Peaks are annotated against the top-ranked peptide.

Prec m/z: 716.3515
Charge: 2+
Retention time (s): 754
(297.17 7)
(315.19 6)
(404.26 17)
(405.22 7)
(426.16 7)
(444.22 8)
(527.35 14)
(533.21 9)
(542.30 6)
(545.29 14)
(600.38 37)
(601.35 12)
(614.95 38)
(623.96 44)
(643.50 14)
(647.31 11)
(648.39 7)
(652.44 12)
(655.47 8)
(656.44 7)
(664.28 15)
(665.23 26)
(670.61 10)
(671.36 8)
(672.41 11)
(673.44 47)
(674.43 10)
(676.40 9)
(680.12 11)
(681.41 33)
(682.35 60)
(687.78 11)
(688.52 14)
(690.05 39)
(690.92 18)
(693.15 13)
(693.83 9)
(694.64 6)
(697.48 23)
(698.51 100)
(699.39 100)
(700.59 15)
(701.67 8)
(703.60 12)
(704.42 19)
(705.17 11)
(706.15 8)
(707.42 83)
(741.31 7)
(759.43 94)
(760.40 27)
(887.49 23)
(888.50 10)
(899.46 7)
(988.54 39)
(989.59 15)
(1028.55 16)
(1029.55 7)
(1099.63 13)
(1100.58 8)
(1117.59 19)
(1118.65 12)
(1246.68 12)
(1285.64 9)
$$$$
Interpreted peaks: 404.26 (y4+) | 533.21 (y5+) | 759.43 (y7+) | 887.49 (y8+) | 988.54 (y9+) | 1117.59 (y10+) | 1246.68 (y11+) | 623.96 (y11++) | 444.22 (b4+) | 545.29 (b5+) | 673.44 (b6+) | 899.46 (b8+) | 1028.55 (b9+) | 1099.63 (b10+) | 1285.64 (b12+) | 643.50 (b12++) | 741.31 (y7-H2O+) | 614.95 (y11-H2O++) | 297.17 (b3-H2O+) | 426.16 (b4-H2O+) | 527.35 (b5-H2O+) | 655.47 (b6-H2O+) | 707.42 (p-H2O++) | 674.43 (b6+ isotope) | 760.40 (y7+ isotope) | 888.50 (y8+ isotope) | 989.59 (y9+ isotope) | 1029.55 (b9+ isotope) | 1118.65 (y10+ isotope)
Likeliest peptide: GKEETKPEEAGEK (99%)
Modified residues: none; Theoretical neutral mass: 1430.6889 Da; Error: -0.3 ppm; Intensity explained: 47%; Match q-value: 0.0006; Observed mass: 1430.688 Da

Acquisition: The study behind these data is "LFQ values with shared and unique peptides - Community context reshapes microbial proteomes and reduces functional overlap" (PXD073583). Recorded for this sample: medium: YCFA medium. enzyme=trypsin. Fragmentation | CID. Fragments were measured at unit resolution, so match them within 0.5 m/z.